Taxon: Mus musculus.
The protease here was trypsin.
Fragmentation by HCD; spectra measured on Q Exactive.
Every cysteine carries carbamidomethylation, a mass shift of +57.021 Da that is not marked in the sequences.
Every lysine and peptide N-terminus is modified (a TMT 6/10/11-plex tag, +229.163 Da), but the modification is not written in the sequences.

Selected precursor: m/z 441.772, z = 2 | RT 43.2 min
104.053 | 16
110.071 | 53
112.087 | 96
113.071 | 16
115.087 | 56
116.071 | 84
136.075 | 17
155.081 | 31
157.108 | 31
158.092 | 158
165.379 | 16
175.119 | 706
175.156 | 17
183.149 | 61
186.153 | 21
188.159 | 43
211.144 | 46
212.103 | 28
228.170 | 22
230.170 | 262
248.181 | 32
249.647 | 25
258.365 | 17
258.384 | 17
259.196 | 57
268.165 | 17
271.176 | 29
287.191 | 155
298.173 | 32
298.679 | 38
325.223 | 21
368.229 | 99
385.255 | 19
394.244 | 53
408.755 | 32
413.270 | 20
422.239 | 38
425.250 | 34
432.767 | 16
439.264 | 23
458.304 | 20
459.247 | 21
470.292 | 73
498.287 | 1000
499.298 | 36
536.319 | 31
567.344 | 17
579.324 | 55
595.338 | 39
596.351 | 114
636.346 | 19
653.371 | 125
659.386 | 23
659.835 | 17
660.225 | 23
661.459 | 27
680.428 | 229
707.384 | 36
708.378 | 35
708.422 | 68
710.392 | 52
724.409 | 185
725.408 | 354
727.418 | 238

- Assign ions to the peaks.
  y1 +R	175.119
y3 +PL	385.255
y5 +GG	499.298
y6 +P	596.351
y6(2+)	298.679
b1 +G	287.191
b4 +PGG	498.287
b5 +P	595.338
b6 +L	708.422
y1-18	157.108
y1-17	158.092
y2-17	271.176
y3-17	368.229
y4-17	425.250
y6-17	579.324
a1	259.196
a3	413.270
a4	470.292
a5	567.344
a6	680.428
p-18(2+)	432.767
int PG	155.081
int PL-28	183.149
int PL	211.144
int PGG	212.103
int GPL	268.165
int PGGPL	422.239
imm. R-17	112.087
intact tag	230.170

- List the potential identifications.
  GPGGPLR
Match confidence: good, 95%

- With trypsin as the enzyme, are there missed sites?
  Count: 0.